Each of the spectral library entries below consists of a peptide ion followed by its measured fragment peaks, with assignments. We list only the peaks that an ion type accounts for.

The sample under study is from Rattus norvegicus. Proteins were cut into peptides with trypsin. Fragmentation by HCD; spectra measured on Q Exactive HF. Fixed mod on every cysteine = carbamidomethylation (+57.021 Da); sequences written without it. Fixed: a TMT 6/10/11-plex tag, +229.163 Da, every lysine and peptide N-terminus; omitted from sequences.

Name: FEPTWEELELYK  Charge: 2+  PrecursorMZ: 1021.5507
136.076[6] "immonium Y",
230.171[63] "cleaved tag",
349.244[9] "a1+",
376.276[63] "y1+",
377.236[29] "b1+",
478.286[17] "a2+",
506.282[100] "b2+",
539.340[31] "y2+",
652.426[27] "y3+",
781.469[14] "y4+",
862.472[6] "a5+",
890.464[10] "b5+",
894.545[13] "y5+",
1012.552[11] "precursor-H2O++",
1019.507[9] "b6+",
1023.591[12] "y6+",
1148.551[12] "b7+",
1152.645[12] "y7+",
1261.624[9] "b8+",
1338.726[7] "y8+",
1390.664[14] "b9+",
1503.765[9] "b10+",
1504.757[10] "b10+ M+1",
1536.818[37] "y10+",
1665.842[7] "y11+",
1666.832[12] "b11+"
Confidence: secure, 99%

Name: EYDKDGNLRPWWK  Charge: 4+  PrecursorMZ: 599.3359
112.087[13] "immonium R-NH3",
136.075[23] "immonium Y",
159.091[13] "immonium W",
230.171[100] "cleaved tag",
331.217[14] "a1+",
359.212[15] "b1+",
376.276[98] "y1+",
423.246[20] "y4++",
517.285[51] "b9+++",
555.298[79] "b5++",
562.354[49] "y2+",
583.812[11] "b6++",
586.680[55] "y10+++",
595.081[14] "precursor-NH3++++",
595.329[14] "precursor-NH3++++ M+1",
625.018[11] "y11+++",
637.302[51] "b3+",
640.831[47] "b7++",
643.370[81] "y8++",
679.373[16] "y12+++",
697.375[26] "b8++",
748.430[46] "y3+",
766.914[36] "b9-NH3++",
845.487[78] "y4+",
879.507[14] "y10++"
Confidence: secure, 99%

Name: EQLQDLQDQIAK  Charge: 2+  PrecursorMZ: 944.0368
230.171[90] "cleaved tag",
331.219[9] "a1+",
359.212[52] "b1+",
376.276[87] "y1+",
447.314[76] "y2+",
459.278[10] "a2+",
487.271[43] "b2+",
560.399[22] "y3+",
572.363[10] "a3+",
600.356[38] "b3+",
671.434[9] "y4-NH3+",
688.458[77] "y4+",
728.417[30] "b4+",
786.457[17] "y5-NH3+",
803.483[24] "y5+",
843.442[100] "b5+",
914.512[12] "y6-NH3+",
931.545[22] "y6+",
935.029[21] "precursor-H2O++",
935.526[63] "precursor-NH3++",
956.517[26] "b6+",
1044.627[57] "y7+",
1084.586[17] "b7+",
1159.646[18] "y8+",
1199.613[54] "b8+",
1270.685[7] "y9-NH3+",
1287.726[17] "y9+",
1327.671[21] "b9+",
1440.758[21] "b10+",
1511.805[19] "b11+",
1528.854[12] "y11+"
Confidence: secure, 99%

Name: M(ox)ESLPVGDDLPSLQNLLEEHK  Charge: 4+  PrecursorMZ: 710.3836
110.072[13] "immonium H",
230.171[30] "cleaved tag",
376.276[100] "y1+",
484.204[28] "internal PVGDD",
512.959[13] "y11+++",
513.334[12] "y2+",
593.280[16] "b3+",
642.371[25] "b4-CH4SO+",
678.370[13] "a4+",
688.352[14] "b4-H2O+",
706.367[93] "b4+",
768.934[73] "y11++",
771.422[21] "y4+",
884.506[18] "y5+",
1111.635[13] "y7+",
1189.567[16] "b9+"
Confidence: secure, 99%

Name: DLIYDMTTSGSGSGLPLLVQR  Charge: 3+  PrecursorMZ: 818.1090
104.053[33] "immonium M",
136.076[14] "immonium Y",
145.061[6] "internal SG",
175.120[18] "y1+",
183.150[9] "internal LP-CO",
211.144[11] "internal LP",
230.170[17] "cleaved tag",
279.100[13] "internal YD",
303.176[15] "y2+",
324.227[6] "internal LPL",
363.239[10] "y6++",
402.249[13] "y3+",
458.284[11] "b2+",
515.331[17] "y4+",
571.366[39] "b3+",
725.469[100] "y6+",
734.428[21] "b4+",
838.551[11] "y7+",
849.457[76] "b5+",
895.575[27] "y8+",
980.495[29] "b6+",
1039.631[32] "y10+",
1063.532[10] "b7-H2O+",
1081.550[17] "b7+",
1126.656[12] "y11+",
1182.608[8] "b8+",
1183.678[19] "y12+",
1270.712[11] "y13+",
1371.757[5] "y14+"
Confidence: secure, 99%

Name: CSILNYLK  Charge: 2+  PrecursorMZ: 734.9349
136.076[15] "immonium Y",
230.171[100] "cleaved tag",
376.276[60] "y1+",
390.201[6] "b1+",
477.236[5] "b2+",
489.362[11] "y2+",
590.315[9] "b3+",
703.401[8] "b4+",
725.926[5] "precursor-H2O++",
726.425[14] "precursor-NH3++",
766.462[6] "y4+",
817.444[8] "b5+",
879.543[10] "y5+",
980.513[7] "b6+",
1079.682[6] "y7+",
1093.600[9] "b7+"
Confidence: secure, 99%